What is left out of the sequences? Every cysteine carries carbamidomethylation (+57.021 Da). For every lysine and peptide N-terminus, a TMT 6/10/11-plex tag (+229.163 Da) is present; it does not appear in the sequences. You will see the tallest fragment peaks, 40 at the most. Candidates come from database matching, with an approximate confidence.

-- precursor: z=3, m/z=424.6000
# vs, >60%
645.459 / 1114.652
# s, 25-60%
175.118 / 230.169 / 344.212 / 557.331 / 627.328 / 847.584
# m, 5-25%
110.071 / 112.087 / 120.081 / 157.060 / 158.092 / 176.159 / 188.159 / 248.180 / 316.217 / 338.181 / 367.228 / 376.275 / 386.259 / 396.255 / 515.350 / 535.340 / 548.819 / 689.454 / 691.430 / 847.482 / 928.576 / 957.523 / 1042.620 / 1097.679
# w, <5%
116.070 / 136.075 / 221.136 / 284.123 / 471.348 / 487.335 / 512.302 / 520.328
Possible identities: {"NPADIKR": 0.95}
Theoretical neutral mass: 1270.7763 Da
Precursor mass error: +1.5 ppm
Bond coverage: 4 of 6
Neutral mass: 1270.778 Da
Order not shown by the fragments: P2-A3, I5-K6
Peak annotations:
imm. R-NH3 112.087
y1-NH3 158.092
y1 175.118
intact tag 230.169
internal PAD 284.123
a1 316.217
b1 344.212
internal IK 471.348
b3 512.302
y2-NH3 515.350
b4 627.328
y3 645.459
y6 928.576
b6 1097.679

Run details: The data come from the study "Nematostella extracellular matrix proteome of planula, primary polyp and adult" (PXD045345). The biological source of the sample is Nematostella vectensis. Recorded for this sample: material: decellularized mesoglea (extracellular matrix). The digesting enzyme was trypsin. Mass spectrometer: Q Exactive.